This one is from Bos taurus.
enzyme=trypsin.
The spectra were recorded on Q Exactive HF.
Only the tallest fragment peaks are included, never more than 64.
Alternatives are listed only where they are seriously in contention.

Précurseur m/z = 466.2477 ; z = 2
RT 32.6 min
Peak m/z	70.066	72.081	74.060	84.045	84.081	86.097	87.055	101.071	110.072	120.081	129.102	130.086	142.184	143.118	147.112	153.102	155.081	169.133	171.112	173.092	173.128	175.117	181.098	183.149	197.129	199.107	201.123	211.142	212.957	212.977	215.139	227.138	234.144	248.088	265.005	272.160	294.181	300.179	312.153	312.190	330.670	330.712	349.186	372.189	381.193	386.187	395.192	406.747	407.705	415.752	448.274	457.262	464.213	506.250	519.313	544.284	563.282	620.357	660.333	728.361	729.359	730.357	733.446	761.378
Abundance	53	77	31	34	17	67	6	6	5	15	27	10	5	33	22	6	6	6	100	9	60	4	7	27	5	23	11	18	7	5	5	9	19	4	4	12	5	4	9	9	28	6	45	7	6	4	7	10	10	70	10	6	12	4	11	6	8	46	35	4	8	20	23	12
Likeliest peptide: VATPVDW(+15.99)K
ID confidence: 90%
Other contenders: nothing close
Elemental formula: C43H66N10O13 | Residues whose order the peaks leave open: V1-A2
Peak labels: b2 171.11, imm. V 72.08, imm. P 70.07, y2 349.19, y5 660.33, a2 143.12, imm. T 74.06, y5(2+) 330.67, y1-H2O 129.10, internal TP 199.11, y1 147.11, imm. K-NH3 84.08, y6 761.38, y3 464.21, b3 272.16, y7-H2O(2+) 407.71, y1-NH3 130.09, internal AT 173.09, internal PVD 312.15, y4 563.28, y6-H2O(2+) 372.19, internal TP-H2O 181.10, b2-H2O 153.10, internal PV-CO 169.13, internal AT-H2O 155.08, y6(2+) 381.19, internal PV 197.13